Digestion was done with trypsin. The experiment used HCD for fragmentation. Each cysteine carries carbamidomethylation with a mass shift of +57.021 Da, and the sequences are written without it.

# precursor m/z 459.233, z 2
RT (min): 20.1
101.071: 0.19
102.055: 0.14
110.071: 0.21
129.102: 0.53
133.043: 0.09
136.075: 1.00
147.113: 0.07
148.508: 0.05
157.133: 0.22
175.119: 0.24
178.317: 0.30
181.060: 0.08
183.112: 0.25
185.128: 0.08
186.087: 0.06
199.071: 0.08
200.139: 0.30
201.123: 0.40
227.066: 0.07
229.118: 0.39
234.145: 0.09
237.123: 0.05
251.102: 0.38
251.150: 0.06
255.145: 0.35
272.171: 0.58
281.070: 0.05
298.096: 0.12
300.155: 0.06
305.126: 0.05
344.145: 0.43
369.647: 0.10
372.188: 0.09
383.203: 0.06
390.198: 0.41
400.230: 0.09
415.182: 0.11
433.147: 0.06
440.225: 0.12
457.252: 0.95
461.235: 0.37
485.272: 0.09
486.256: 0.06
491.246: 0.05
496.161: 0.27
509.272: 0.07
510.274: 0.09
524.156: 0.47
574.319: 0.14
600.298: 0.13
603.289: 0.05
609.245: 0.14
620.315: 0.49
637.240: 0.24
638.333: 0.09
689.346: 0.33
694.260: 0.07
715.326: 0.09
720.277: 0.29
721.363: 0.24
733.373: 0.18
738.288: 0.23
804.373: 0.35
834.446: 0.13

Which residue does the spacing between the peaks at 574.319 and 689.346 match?
The interval measures 115.027 and matches aspartate (D), residue mass 115.027.

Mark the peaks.
- a2+, 201.123
- b2+, 229.118
- internal DLA, 300.155
- b3+, 344.145
- y4-H2O+, 372.188
- y4+, 390.198
- internal DDLA, 415.182
- y5+, 461.235
- y6+, 574.319
- y7+, 689.346
- y8+, 804.373

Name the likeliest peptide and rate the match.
{"LDDLAKGDA": "99%"}
Apparently also in the isolation window: EDCHLTYGQPR/3 at m/z 459.21, with y1+ 175.119, y2+ 272.171, y3+ 400.230, y4+ 457.252, y5+ 620.315, y6+ 721.363, y7+ 834.446